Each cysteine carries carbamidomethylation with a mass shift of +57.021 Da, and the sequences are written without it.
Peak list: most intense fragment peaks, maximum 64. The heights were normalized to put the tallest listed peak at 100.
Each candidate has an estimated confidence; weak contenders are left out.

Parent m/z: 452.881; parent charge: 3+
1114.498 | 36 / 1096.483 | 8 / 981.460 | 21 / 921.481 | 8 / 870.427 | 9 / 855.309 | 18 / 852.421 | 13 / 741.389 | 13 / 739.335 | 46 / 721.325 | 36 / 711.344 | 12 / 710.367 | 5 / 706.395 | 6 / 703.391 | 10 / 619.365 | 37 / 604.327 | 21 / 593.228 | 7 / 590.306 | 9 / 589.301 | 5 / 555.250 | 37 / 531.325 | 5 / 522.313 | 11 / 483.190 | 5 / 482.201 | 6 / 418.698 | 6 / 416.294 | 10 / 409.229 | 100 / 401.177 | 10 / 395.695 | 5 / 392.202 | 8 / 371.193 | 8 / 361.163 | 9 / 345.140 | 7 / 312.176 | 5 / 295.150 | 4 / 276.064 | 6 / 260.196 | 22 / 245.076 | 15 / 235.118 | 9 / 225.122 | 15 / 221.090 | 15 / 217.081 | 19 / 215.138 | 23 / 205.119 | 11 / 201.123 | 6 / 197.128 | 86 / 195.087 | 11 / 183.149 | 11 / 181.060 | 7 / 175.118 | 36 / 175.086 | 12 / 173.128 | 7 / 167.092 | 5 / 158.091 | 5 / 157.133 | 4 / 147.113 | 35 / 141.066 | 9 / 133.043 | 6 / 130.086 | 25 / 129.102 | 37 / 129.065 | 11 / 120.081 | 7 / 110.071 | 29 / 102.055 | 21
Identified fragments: {"147.113": "y1", "260.196": "y2", "604.327": "y5", "741.389": "y6", "371.193": "y6^2+", "870.427": "y7", "1114.498": "y9", "129.102": "y1-H2O", "130.086": "y1-NH3", "852.421": "y7-H2O", "981.460": "y8-H2O", "1096.483": "y9-H2O", "225.122": "b2-H2O", "102.055": "a1", "215.138": "a2", "345.140": "SQE internal", "482.201": "EHSQ internal", "110.071": "immonium H"}
Ranking:
  ELDEEHSQELK (prob. 99%)
Modified residues: none
Chemical formula: C56H89N15O24
Bond coverage: 6 of 10
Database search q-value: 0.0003
Source protein: STE20-like serine/threonine-protein kinase (SLK, Q9H2G2)
Position in protein: 1166-1176
Stretches of unproven order: E1-L2, D3-E4, S7-E9

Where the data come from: The sample originates from Homo sapiens. Sample conditions: strain: peripheral blood mononuclear cells; material: whole cell lysate; extract: affinity pull-down on immobilised UNC0965 (biotinylated UNC0638). Protease for the digest: trypsin. Tandem mass spectra were obtained on Q Exactive. Where isotope peaks gave a fragment's charge, it was converted to its singly charged m/z.